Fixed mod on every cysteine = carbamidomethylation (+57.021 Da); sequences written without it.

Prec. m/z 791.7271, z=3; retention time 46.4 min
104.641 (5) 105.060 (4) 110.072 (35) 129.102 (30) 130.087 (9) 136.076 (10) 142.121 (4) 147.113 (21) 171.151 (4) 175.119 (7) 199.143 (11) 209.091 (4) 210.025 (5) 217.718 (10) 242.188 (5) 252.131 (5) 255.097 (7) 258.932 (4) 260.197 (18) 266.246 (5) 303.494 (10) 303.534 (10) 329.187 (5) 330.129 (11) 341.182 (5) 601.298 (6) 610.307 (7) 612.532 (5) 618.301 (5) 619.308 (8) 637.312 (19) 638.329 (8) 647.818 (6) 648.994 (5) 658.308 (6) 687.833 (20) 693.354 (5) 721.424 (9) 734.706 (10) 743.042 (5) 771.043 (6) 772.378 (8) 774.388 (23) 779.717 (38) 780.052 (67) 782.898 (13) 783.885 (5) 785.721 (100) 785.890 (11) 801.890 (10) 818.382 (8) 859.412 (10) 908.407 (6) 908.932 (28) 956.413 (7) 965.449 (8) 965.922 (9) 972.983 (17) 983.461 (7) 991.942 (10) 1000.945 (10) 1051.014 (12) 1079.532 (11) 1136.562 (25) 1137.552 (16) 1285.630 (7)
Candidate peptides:
- [Acetyl]-ETGVKVDVETHGGGEDYNALLK (confidence 0.75)
Observed mass: 2372.159 Da
Peak assignments:
785.721,precursor-H2O³⁺
110.072,immonium H
129.102,y1-H2O
908.932,y17²⁺
1136.562,y11
147.113,y1
687.833,y13²⁺
637.312,y12²⁺
260.197,y2
972.983,y18²⁺
1051.014,y20²⁺
1079.532,y10
330.129,b3
801.890,y15²⁺
991.942,b19-H2O²⁺
734.706,y21³⁺
1000.945,b19²⁺
859.412,y16²⁺
136.076,immonium Y
130.087,y1-NH3
721.424,y6
619.308,b11²⁺
255.097,b2-H2O
956.413,b18-H2O²⁺
610.307,b11-H2O²⁺
908.407,b17²⁺
647.818,b12²⁺
242.188,y2-H2O

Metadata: The sample was obtained from Cohnella sp. Recorded for this sample: strain: 56 VKM B-36720; genome: JAZDQE000000000; material: culture supernatant (secretome); extract: in-gel tryptic digest. Protein digestion was performed with trypsin. Acquisition: HCD on Q Exactive HF.